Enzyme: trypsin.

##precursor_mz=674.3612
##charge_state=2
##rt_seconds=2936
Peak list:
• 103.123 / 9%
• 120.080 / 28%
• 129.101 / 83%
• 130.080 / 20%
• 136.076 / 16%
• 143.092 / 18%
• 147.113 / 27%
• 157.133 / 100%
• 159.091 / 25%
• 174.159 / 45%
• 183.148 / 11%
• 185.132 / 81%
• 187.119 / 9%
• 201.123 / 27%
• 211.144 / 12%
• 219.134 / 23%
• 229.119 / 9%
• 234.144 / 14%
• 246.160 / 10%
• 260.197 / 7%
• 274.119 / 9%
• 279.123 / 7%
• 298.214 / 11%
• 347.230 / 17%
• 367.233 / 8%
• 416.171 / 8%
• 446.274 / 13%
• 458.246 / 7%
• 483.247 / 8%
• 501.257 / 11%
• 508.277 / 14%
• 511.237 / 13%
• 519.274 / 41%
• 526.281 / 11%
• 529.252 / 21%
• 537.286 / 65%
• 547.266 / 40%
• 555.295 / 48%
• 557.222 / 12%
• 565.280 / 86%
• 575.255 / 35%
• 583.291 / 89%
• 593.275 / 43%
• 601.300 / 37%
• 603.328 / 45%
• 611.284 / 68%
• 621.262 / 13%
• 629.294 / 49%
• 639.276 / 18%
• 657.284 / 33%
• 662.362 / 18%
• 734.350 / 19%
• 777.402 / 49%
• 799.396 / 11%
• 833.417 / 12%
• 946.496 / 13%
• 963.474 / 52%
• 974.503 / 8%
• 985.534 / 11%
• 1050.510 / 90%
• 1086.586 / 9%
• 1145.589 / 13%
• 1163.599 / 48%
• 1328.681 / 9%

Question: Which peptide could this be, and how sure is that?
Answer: AILSWDESVLSK
P(correct): 0.99
Other possibilities: none found

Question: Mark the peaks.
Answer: 157.133 [a2], 1050.510 [y9], 129.101 [y1-H2O], 963.474 [y8], 777.402 [y7], 1163.599 [y10], 147.113 [y1], 159.091 [W immonium], 662.362 [y6], 347.230 [y3], 234.144 [y2], 1145.589 [y10-H2O], 298.214 [b3], 367.233 [b4-H2O]

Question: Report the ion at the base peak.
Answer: The peak at m/z 157.133 is a2: the first 2 residues (AI), charge 1+, minus CO.

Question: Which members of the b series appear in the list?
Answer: b3.

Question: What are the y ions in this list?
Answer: y1, y2, y3, y6, y7, y8, y9 and y10.

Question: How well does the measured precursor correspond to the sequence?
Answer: The computed m/z is 674.3614; the error is therefore -0.2 ppm.